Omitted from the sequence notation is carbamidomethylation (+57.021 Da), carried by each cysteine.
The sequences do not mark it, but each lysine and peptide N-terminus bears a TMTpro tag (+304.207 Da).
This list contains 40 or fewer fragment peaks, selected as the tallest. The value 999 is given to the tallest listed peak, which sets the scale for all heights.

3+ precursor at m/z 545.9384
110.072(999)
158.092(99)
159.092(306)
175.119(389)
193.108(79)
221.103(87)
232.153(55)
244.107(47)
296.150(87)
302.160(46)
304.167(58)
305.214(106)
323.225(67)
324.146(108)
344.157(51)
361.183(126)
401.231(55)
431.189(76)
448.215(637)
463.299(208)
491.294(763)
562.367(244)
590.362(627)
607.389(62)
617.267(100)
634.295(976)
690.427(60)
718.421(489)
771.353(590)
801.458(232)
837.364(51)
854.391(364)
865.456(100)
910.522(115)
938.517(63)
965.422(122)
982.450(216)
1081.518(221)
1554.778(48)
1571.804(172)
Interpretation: WVQM(+15.99)HWSGER - very strong
Mods: oxidation on M4
Monoisotopic mass: 1634.7948 Da
Error: -0.9 ppm
Explained intensity: 89%
Cleavages seen: 8 of 9
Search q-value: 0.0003
Observed mass: 1634.793 Da
Residues whose order the peaks leave open: G8-E9
What each peak is:
immonium H	110.072
y1-NH3+	158.092
immonium W	159.092
y1+	175.119
int HW-CO	296.150
intact tag	305.214
int HW	324.146
y3-NH3+	344.157
y3+	361.183
y4-NH3+	431.189
y4+	448.215
a1+	463.299
b1+	491.294
a2+	562.367
b2+	590.362
y5-NH3+	617.267
y5+	634.295
a3+	690.427
b3+	718.421
y6+	771.353
b4-CH4SO+	801.458
y7-CH4SO+	854.391
b4+	865.456
b5-CH4SO+	938.517
y8-CH4SO+	982.450
y9-CH4SO+	1081.518

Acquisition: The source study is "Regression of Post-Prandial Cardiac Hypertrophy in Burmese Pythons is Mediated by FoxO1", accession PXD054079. In terms of species, the sample is from Python bivittatus. The sample: material: heart ventricle tissue; mixed: pooled feeding timepoints (TMT multiplex). The protease used was trypsin. The experiment used Q Exactive HF-X as its mass spectrometer. Multiply charged fragments may be listed at their singly charged m/z, since the data were charge-deconvoluted.